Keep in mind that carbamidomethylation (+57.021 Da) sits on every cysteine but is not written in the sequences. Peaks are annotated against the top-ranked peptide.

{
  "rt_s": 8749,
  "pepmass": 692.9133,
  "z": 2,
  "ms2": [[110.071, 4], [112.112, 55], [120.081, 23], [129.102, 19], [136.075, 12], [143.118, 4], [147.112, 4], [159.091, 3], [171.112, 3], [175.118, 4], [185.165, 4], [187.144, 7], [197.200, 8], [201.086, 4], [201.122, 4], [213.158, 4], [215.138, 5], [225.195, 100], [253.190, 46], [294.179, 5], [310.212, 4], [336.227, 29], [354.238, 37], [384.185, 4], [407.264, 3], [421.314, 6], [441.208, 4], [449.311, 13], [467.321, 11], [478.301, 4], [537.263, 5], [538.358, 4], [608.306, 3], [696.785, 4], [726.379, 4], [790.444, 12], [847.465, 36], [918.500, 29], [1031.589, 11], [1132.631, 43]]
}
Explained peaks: 147.112 y1; 294.179 y2; 407.264 y3; 478.301 y4; 790.444 y7; 847.465 y8; 918.500 y9; 1031.589 y10; 1132.631 y11; 253.190 b2; 354.238 b3; 467.321 b4; 538.358 b5; 129.102 y1-H2O; 336.227 b3-H2O; 449.311 b4-H2O; 112.112 a1; 225.195 a2; 187.144 IT-CO internal; 215.138 IT internal; 384.185 PTNA internal; 120.081 immonium F
Putative peptide: (+26.02)-IITLAGPTNAIFK (80%)
Measured neutral mass: 1383.812 Da

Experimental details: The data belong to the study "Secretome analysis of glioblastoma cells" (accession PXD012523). The sample is from Homo sapiens. The sample: strain: LN308 glioblastoma cell line; material: conditioned medium (secretome); medium: serum-free DMEM; extract: ethanol-precipitated proteins, tryptic digest. Proteins were proteolysed with trypsin. These are HCD spectra acquired on Q Exactive.